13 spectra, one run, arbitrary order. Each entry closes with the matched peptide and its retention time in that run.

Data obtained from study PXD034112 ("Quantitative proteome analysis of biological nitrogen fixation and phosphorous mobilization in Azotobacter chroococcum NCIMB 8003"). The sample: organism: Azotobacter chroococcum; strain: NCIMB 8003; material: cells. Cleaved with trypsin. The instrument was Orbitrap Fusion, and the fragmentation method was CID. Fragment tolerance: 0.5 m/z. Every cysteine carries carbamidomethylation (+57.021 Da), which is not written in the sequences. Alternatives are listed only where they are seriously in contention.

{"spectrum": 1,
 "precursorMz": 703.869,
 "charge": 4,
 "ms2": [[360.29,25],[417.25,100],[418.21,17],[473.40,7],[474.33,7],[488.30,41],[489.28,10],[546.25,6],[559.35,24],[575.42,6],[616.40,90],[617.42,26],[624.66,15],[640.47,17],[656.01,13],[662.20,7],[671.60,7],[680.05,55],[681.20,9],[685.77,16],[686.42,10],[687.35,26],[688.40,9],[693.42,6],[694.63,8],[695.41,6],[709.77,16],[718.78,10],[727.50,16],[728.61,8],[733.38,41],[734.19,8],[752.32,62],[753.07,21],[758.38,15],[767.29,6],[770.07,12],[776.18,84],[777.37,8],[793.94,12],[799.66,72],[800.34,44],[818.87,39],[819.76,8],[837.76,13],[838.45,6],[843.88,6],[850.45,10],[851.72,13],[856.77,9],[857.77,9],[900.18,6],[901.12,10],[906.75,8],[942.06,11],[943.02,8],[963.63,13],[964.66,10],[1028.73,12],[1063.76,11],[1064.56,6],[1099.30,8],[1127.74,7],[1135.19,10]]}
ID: LKPVGEVCVAGQECKGVATAAAGAAGGGAR 0.99
Identified fragments: 360.29: y4 | 417.25: y5 | 418.21: y5 M+1 | 488.30: y6 | 489.28: y6 M+1 | 559.35: y7 | 616.40: y8 | 617.42: y8 M+1 | 687.35: y9 | 688.40: y9 M+1 | 733.38: b22+++ | 752.32: b23+++ | 758.38: y10 | 776.18: b24+++ | 799.66: b25+++ | 837.76: b27+++ | 856.77: b28+++ or b16++ | 906.75: b17++ | 942.06: b18++ | 1063.76: b21++ | 1099.30: b22++ | 1127.74: b23++
Eluted at 42.9 min

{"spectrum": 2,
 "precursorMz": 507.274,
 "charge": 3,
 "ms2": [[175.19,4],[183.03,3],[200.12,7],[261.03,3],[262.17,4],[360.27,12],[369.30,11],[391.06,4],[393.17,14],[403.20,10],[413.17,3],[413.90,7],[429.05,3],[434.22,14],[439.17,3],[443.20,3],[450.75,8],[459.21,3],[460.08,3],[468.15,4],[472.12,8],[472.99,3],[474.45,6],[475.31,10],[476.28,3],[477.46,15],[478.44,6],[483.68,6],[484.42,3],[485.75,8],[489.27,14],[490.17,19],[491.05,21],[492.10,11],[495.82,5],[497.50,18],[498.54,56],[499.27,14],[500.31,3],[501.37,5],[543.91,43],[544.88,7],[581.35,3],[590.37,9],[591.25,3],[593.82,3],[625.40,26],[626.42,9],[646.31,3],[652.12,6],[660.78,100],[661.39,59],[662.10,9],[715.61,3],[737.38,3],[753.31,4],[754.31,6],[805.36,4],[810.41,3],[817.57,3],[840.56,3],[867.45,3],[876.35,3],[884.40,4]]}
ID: AKAYPLASKDDQGR 0.99
Identified fragments: 175.19: y1 | 200.12: b2 | 360.27: y3 | 403.20: y7++ | 434.22: b4 | 475.31: y4 | 476.28: y4 M+1 | 543.91: y10++ | 590.37: y5 | 591.25: y5 M+1 | 625.40: y11++ | 660.78: y12++ | 715.61: b7 | 805.36: y7 | 876.35: y8
Eluted at 21.2 min

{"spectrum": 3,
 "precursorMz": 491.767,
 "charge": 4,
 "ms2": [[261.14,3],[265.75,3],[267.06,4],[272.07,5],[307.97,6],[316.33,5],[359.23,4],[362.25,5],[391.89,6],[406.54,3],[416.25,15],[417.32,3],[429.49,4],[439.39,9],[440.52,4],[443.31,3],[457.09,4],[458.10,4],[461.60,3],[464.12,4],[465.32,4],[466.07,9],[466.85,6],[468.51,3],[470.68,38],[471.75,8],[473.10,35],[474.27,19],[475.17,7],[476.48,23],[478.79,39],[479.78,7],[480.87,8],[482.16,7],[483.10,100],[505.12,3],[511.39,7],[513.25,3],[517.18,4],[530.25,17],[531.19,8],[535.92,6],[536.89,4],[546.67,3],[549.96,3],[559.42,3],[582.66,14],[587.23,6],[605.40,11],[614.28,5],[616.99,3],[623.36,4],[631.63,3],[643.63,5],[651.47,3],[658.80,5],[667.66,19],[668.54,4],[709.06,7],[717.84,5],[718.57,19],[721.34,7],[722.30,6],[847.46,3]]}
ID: LAEDKRFALSTTTNGSPR 0.99
Identified fragments: 359.23: y3 | 416.25: y4 | 466.07: b8++ | 530.25: y5 | 531.19: y5 M+1 | 667.66: b12++
Eluted at 35.0 min

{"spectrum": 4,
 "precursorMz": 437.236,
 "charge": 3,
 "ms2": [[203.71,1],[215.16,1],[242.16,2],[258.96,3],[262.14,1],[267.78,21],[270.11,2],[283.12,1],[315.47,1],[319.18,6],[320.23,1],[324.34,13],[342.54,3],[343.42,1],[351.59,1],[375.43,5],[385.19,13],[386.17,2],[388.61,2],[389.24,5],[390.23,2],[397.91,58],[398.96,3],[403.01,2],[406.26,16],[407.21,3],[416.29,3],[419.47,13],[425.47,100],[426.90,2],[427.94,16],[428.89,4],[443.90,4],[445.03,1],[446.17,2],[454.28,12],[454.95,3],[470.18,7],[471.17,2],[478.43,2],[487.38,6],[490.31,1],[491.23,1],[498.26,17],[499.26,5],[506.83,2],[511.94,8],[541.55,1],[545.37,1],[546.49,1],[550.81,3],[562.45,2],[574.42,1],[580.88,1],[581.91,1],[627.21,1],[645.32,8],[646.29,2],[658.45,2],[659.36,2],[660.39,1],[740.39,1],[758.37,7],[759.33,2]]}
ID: EGTDLFLKSGSR 0.99
Identified fragments: 267.78: y5++ | 319.18: y3 | 324.34: y6++ | 385.19: b4-H2O | 386.17: b4-H2O M+1 | 397.91: y7++ | 403.01: b4 | 406.26: y4 | 407.21: y4 M+1 | 454.28: y8++ | 498.26: b5-H2O | 499.26: b5-H2O M+1 | 511.94: y9++ | 645.32: b6-H2O | 646.29: b6-H2O M+1 | 758.37: b7-H2O | 759.33: b7-H2O M+1
Eluted at 39.5 min

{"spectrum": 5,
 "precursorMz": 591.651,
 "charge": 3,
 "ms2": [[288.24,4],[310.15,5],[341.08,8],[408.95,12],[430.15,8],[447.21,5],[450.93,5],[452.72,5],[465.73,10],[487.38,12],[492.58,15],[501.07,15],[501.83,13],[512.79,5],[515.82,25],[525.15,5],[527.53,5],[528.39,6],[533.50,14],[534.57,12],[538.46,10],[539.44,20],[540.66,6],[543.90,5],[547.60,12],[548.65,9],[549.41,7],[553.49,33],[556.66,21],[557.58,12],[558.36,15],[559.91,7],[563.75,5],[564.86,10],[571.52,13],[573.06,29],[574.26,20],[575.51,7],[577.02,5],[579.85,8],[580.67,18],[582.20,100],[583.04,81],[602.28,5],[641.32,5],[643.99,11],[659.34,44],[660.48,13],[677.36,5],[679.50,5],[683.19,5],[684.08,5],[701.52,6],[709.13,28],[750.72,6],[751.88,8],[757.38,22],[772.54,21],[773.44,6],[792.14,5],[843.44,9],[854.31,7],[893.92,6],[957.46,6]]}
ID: DLKHNAHNALGDAQLR 0.99
Identified fragments: 288.24: y2 | 408.95: b7++ | 465.73: b8++ | 487.38: y4 | 515.82: y14+++ | 553.49: y15+++ | 602.28: y5 | 641.32: y6-H2O | 643.99: b12++ | 659.34: y6 | 660.48: y6 M+1 | 709.13: y13++ | 772.54: y7 | 773.44: y7 M+1 | 843.44: y8 | 957.46: y9
Eluted at 29.9 min

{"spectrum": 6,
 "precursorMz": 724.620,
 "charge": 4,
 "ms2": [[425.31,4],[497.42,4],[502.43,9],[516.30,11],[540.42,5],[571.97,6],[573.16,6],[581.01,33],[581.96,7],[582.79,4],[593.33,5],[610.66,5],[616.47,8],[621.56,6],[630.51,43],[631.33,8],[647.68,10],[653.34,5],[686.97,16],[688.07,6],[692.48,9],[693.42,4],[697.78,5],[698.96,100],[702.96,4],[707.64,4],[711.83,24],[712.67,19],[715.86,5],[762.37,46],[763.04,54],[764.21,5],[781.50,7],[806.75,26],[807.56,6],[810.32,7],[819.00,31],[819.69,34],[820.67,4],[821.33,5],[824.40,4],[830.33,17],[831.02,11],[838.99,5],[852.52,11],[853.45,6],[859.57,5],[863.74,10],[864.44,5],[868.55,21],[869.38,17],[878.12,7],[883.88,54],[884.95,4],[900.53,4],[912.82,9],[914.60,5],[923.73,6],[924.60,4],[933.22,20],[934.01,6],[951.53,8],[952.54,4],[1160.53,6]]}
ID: CSCAGREPLEVLTEENVVAQLDHLR 0.99
Identified fragments: 425.31: y3 | 516.30: b9++ | 581.01: b10++ | 630.51: b11++ | 647.68: y11++ | 653.34: y5 | 686.97: b12++ | 692.48: y18+++ or b6 | 711.83: y12++ | 762.37: y13++ | 781.50: y6 | 806.75: y21+++ | 819.00: y14++ | 821.33: b7 | 830.33: y22+++ | 852.52: y7 | 853.45: y7 M+1 | 868.55: y15++ | 883.88: y23+++ | 912.82: y24+++ | 933.22: y16++ | 951.53: y8 | 952.54: y8 M+1 | 1160.53: b10
Eluted at 71.3 min

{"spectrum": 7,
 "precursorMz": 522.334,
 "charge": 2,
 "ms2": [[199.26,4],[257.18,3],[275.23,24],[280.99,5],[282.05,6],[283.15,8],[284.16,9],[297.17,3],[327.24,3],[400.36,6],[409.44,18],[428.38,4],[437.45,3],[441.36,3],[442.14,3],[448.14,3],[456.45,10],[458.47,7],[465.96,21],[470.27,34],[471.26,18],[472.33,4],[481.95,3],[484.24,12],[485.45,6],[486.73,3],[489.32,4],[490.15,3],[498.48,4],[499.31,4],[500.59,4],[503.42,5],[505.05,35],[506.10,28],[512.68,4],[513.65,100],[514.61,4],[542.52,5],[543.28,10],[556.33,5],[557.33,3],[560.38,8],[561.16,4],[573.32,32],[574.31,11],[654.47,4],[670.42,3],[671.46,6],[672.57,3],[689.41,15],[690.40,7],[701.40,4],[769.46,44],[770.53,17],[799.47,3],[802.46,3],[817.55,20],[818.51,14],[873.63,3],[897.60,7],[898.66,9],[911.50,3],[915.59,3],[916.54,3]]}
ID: ILKEGIDKK 0.99
Identified fragments: 199.26: a2 | 257.18: y2-H2O | 275.23: y2 | 327.24: a3 | 409.44: y7++ | 465.96: y8++ | 484.24: b4 | 503.42: y4 | 513.65: precursor-H2O++ | 543.28: y5-NH3 | 560.38: y5 | 654.47: b6 | 671.46: y6-H2O | 672.57: y6-H2O M+1 | 689.41: y6 | 690.40: y6 M+1 | 769.46: b7 | 770.53: b7 M+1 | 799.47: y7-H2O | 817.55: y7 | 818.51: y7 M+1 | 897.60: b8
Eluted at 19.7 min

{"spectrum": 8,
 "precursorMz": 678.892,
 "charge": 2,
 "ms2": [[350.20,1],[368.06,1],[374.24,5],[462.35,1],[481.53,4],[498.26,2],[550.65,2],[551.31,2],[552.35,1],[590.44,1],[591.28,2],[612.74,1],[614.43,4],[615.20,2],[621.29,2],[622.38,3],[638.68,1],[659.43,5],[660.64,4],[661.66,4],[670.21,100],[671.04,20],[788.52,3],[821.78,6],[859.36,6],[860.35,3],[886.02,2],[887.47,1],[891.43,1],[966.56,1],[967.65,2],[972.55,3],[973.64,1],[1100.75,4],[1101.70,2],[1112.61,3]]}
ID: QKKIAEGLDAAGR 0.99
Identified fragments: 374.24: y4 | 481.53: b4-NH3 | 659.43: y7 | 670.21: precursor-H2O++ | 788.52: y8 | 859.36: y9 | 860.35: y9 M+1 | 972.55: y10 | 973.64: y10 M+1 | 1100.75: y11 | 1101.70: y11 M+1
Eluted at 23.4 min

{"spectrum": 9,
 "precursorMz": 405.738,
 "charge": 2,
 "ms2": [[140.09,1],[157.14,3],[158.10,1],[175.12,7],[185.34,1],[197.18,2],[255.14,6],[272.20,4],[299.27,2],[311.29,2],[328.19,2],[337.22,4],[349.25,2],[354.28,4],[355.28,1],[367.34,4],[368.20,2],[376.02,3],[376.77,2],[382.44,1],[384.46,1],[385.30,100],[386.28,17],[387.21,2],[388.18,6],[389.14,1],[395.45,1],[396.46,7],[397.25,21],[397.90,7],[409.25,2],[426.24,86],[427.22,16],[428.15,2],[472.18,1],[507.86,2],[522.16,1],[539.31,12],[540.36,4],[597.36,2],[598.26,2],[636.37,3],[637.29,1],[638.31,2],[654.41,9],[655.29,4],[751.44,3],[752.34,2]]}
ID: RGPDLPR 0.99
Identified fragments: 157.14: y1-H2O | 175.12: y1 | 255.14: y2-NH3 | 272.20: y2 | 367.34: y3-H2O | 385.30: y3 | 386.28: y3 M+1 | 426.24: b4 | 427.22: b4 M+1 | 539.31: b5 | 540.36: b5 M+1 | 654.41: y6 | 655.29: y6 M+1
Eluted at 22.7 min

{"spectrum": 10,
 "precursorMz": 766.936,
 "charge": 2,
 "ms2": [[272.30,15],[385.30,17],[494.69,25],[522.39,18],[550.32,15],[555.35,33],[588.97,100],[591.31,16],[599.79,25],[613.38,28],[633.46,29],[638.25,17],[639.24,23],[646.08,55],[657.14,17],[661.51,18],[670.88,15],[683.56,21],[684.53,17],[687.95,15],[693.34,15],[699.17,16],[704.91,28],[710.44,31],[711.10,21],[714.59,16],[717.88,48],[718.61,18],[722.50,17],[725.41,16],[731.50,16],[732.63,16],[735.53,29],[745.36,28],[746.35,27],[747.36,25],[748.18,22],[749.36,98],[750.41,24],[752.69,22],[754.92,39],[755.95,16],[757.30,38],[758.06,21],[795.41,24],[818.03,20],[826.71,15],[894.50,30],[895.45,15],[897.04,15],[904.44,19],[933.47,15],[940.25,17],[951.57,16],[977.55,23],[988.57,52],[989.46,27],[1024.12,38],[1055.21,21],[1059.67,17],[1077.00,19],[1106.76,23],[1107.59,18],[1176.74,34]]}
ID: LENPQGPLADLLPR 0.99
Identified fragments: 272.30: y2 | 385.30: y3 | 588.97: y11++ | 613.38: y5 | 639.24: b6 | 646.08: y12++ | 710.44: y13++ | 894.50: y8 | 895.45: y8 M+1 | 951.57: y9 | 1176.74: y11
Eluted at 72.1 min

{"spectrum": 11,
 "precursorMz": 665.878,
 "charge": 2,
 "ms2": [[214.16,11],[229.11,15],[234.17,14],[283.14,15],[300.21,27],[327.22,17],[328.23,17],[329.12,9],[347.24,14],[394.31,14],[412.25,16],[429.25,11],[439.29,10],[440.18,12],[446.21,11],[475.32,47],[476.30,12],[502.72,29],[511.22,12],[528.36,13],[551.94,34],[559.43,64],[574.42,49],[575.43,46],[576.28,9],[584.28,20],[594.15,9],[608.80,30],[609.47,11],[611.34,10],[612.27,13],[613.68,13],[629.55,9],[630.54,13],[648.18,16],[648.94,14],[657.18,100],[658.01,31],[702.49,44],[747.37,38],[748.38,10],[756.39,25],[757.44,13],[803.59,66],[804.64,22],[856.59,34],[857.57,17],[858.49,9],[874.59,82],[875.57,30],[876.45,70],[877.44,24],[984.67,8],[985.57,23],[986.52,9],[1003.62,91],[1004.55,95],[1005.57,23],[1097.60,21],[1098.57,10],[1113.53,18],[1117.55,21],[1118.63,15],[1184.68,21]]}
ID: GGNVEATKVGALSK 0.99
Identified fragments: 229.11: b3 | 234.17: y2 | 300.21: a4 | 328.23: b4 | 347.24: y3 | 429.25: a5 | 439.29: b5-H2O | 440.18: b5-NH3 | 475.32: y5 | 476.30: y5 M+1 | 511.22: b6-NH3 | 528.36: b6 | 551.94: y11++ | 574.42: y6 | 611.34: b7-H2O | 612.27: b7-NH3 | 657.18: precursor-H2O++ | 702.49: y7 | 803.59: y8 | 804.64: y8 M+1 | 856.59: b9 | 874.59: y9 | 875.57: y9 M+1 | 984.67: b11 | 985.57: y10-H2O | 986.52: y10-H2O M+1 | 1003.62: y10 | 1097.60: b12 | 1098.57: b12 M+1 | 1184.68: b13
Eluted at 27.8 min

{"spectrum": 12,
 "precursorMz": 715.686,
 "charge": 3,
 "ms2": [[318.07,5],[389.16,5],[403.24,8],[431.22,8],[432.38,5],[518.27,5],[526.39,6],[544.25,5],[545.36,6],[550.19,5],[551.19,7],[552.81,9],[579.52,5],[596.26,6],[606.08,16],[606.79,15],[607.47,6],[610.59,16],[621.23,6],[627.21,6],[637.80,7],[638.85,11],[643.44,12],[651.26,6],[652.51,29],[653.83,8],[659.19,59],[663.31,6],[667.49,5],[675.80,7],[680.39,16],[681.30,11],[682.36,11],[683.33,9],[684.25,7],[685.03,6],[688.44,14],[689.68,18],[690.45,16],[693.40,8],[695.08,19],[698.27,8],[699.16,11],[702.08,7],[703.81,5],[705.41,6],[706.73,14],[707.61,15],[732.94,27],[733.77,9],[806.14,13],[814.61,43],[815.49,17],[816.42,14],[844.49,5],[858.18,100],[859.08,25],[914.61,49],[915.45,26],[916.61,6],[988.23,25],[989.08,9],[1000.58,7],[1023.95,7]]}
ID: VAM(+15.99)ISYSTGDSGSGAEVDKVR 0.99
Identified fragments: 318.07: b3 | 431.22: b4 | 518.27: b5 | 552.81: y11++ | 610.59: y12++ | 638.85: y13++ | 659.19: y19+++ | 663.31: b6-H2O | 680.39: y14-H2O++ | 689.68: y14++ | 732.94: y15++ | 814.61: y16++ | 858.18: y17++ | 914.61: y18++ | 988.23: y19++
Eluted at 39.5 min

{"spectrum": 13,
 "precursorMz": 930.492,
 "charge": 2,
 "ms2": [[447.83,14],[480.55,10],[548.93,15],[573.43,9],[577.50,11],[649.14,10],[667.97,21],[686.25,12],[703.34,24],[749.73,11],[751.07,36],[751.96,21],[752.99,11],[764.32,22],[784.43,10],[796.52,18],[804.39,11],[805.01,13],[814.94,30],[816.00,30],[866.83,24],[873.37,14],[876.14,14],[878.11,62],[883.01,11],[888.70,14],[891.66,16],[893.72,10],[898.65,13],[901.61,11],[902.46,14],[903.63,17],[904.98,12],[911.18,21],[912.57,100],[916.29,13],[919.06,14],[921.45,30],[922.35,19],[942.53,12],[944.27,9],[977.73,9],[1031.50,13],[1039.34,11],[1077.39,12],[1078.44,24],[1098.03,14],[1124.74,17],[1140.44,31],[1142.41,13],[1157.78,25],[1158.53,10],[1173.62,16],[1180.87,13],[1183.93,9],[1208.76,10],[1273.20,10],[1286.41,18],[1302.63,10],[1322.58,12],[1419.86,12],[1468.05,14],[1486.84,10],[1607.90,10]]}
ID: HDTSFDLKTLQELNAK 0.99
Identified fragments: 703.34: b6 | 804.39: y14++ | 816.00: b7 | 916.29: y8 | 921.45: precursor-H2O++ | 944.27: b8 | 1140.44: b10-H2O | 1157.78: y10 | 1158.53: b10 | 1286.41: b11 | 1419.86: y12 | 1607.90: y14
Eluted at 53.1 min